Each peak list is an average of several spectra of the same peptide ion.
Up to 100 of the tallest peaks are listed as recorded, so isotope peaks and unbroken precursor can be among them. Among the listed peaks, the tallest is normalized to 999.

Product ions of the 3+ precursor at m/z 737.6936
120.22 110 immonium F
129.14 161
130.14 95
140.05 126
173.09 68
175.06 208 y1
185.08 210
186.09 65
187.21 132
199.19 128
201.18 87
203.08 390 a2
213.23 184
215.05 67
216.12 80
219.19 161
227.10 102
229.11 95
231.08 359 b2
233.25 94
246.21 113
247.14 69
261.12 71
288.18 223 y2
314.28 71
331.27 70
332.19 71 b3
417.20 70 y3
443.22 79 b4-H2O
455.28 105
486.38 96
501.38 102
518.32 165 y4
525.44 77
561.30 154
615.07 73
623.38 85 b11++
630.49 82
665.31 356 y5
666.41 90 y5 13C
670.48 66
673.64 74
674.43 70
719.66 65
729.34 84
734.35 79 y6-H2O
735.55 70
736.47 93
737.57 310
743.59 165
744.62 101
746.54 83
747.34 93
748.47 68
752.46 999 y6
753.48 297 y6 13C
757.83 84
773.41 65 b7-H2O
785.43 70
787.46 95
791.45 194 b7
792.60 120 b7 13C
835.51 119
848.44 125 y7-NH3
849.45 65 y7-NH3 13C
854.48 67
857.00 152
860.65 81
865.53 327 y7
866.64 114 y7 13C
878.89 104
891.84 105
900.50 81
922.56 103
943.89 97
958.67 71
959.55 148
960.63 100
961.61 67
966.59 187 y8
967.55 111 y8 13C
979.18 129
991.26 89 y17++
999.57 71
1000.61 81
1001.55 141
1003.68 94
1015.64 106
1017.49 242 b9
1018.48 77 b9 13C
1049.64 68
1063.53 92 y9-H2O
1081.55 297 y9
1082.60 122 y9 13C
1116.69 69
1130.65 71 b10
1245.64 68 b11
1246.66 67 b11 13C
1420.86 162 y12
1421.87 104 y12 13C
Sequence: TETESKDPEIDTLSFTELR
How sure: 99%
Competing matches: nothing close
Mods: none; Formula: C94H151N23O38; Order not shown by the fragments: T1-E2, E4-D7, P8-E9

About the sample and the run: This sample is of Zea mays origin. Fragmentation = HCD. The fragment scans are low resolution (about ±0.5 m/z).